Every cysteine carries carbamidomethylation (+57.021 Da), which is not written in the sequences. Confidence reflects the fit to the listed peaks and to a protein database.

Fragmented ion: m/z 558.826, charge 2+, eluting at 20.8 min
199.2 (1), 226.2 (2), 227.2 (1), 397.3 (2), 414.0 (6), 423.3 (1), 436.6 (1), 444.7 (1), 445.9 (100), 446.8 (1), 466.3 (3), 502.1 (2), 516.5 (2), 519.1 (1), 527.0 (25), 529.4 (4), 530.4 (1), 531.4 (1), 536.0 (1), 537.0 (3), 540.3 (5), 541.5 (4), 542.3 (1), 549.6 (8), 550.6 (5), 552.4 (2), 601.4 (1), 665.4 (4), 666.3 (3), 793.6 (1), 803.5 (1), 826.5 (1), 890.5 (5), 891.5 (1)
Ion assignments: y7²⁺ (445.9); y5 (665.4); y7 (890.5); y7 13C (891.5)
Call: LLPKIETM(+15.99)R
ID confidence: 0.99
Elemental formula: C49H89N13O14S | Calculated mass: 1115.6373 Da | Explained intensity: 54% | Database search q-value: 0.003 | Protein: Albumin (ALB, P02769) | Protein positions: 201-209 | Organism: Bos taurus | Neutral mass: 1115.637 Da | Peptide ends: one end was not made by the enzyme

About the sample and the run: The biological material was derived from Staphylococcus aureus. Conditions of this sample: genotype: wild type; treatment: albumin bait; extract: albumin pull-down. Proteolysis was carried out with trypsin. Spectra were acquired by CID fragmentation; the instrument was LTQ Orbitrap Elite. Expect fragment mass errors of up to 0.5 m/z.